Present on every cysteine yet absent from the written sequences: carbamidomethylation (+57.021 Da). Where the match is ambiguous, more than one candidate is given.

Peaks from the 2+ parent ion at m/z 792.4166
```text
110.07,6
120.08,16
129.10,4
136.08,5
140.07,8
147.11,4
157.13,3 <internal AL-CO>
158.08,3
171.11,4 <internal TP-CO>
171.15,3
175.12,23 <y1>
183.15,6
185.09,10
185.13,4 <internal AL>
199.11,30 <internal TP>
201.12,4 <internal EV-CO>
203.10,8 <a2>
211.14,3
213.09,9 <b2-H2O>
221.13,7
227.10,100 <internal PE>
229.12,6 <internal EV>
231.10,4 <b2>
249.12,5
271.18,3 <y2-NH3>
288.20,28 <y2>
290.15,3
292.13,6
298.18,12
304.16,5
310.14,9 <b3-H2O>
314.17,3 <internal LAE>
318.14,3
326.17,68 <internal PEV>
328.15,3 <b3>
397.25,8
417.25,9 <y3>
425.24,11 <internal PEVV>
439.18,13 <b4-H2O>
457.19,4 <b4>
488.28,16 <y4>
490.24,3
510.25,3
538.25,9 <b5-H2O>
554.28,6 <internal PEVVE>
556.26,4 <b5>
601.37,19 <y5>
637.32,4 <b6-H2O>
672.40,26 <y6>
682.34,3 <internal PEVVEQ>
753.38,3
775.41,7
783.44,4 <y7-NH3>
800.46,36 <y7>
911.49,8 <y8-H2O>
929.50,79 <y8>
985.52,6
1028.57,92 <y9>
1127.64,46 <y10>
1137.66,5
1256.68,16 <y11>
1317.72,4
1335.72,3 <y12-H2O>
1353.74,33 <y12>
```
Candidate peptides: {"ETPEVVEQALAELR": 0.99}
Monoisotopic mass: 1582.8203 Da
Precursor error: -1.0 ppm
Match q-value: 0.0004
Order not shown by the fragments: E1-T2

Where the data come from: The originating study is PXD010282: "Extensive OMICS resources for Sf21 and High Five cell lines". The study's record names Spodoptera frugiperda and Trichoplusia ni. Protease for the digest: trypsin. Processing: isotope clusters collapsed and converted to charge 1; other peaks left as measured.